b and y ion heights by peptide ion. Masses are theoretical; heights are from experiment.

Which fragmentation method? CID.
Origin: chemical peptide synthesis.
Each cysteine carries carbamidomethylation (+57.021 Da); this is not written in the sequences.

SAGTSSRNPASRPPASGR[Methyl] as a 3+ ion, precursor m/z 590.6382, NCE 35
189.135 50 y1+
202.616 10 y4++
216.098 30 b3+
246.156 180 y2+
251.143 40 y5++
299.669 180 y6++
317.146 20 b4+
333.188 30 y3+
377.720 60 y7++
381.180 20 b8++
404.225 100 y4+
421.236 80 y8++
429.707 40 b9++
456.754 120 y9++
465.225 40 b10++
491.210 20 b6+
501.278 240 y5+
505.281 420 y10++
508.741 70 b11++
562.302 400 y11++
598.331 999 y6+
635.318 20 b13++
640.353 20 y12++
647.311 130 b7+
683.869 20 y13++
719.363 629 b15++
727.385 40 y14++
754.432 40 y7+
761.354 210 b8+
762.879 120 b16++
777.908 160 y15++
791.390 500 b17++
806.419 20 y16++
858.406 20 b9+
912.501 10 y9+
929.444 120 b10+
1016.476 80 b11+
1172.577 20 b12+

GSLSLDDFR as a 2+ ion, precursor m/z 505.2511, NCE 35
175.119 30 y1+
258.145 80 b3+
322.187 260 y2+
345.177 270 b4+
433.224 549 y7++
437.214 170 y3+
458.261 370 b5+
476.740 30 y8++
552.241 979 y4+
573.288 90 b6+
665.325 609 y5+
688.315 120 b7+
752.357 999 y6+
835.383 40 b8+
865.441 80 y7+

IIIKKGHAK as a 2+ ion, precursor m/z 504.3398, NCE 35
147.113 48 y1+
218.150 48 y2+
227.175 226 b2+
334.714 16 y6++
340.259 64 b3+
355.209 64 y3+
391.256 548 y7++
395.769 48 b7++
412.230 258 y4+
431.287 290 b8++
447.798 935 y8++
468.354 210 b4+
540.325 290 y5+
596.449 113 b5+
653.471 193 b6+
668.420 306 y6+
781.504 999 y7+
790.530 97 b7+
861.567 193 b8+
894.588 32 y8+

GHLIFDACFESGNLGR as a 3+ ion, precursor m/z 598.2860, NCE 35
175.119 33 y1+
195.088 33 b2+
211.132 17 b4++
230.137 17 y4++
232.140 250 y2+
258.648 33 y5++
284.666 50 b5++
302.164 83 y6++
308.172 50 b3+
342.179 33 b6++
345.224 150 y3+
366.685 100 y7++
377.698 150 b7++
421.256 100 b4+
440.220 400 y8++
457.713 549 b8++
459.267 200 y4+
516.289 849 y5+
520.235 283 y9++
531.247 949 b9++
555.753 150 y10++
568.324 133 b5+
603.321 333 y6+
613.267 33 y11++
639.285 999 b11++
667.795 166 b12++
683.351 117 b6+
686.801 100 y12++
724.817 183 b13++
732.363 749 y7+
743.343 50 y13++
754.388 233 b7+
781.359 400 b14++
799.885 50 y14++
809.870 150 b15++
868.415 316 y15++
879.432 383 y8+
914.419 433 b8+
1039.463 33 y9+
1061.487 117 b9+
1190.530 50 b10+

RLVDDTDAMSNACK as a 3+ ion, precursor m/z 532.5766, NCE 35
185.134 10 b3++
242.648 30 b4++
270.192 10 b2+
290.131 50 y5++
307.143 90 y2+
350.685 90 b6++
355.652 210 y6++
369.261 60 b3+
378.181 100 y3+
391.170 200 y7++
408.198 160 b7++
443.717 609 b8++
448.684 90 y8++
484.288 50 b4+
492.223 270 y4+
499.208 40 y9++
509.237 679 b9++
552.753 230 b10++
579.255 999 y5+
599.315 100 b5+
609.775 40 b11++
645.293 230 b12++
700.362 110 b6+
710.296 450 y6+
725.308 609 b13++
781.333 100 y7+
815.389 340 b7+
886.427 450 b8+
896.360 40 y8+
1017.467 40 b9+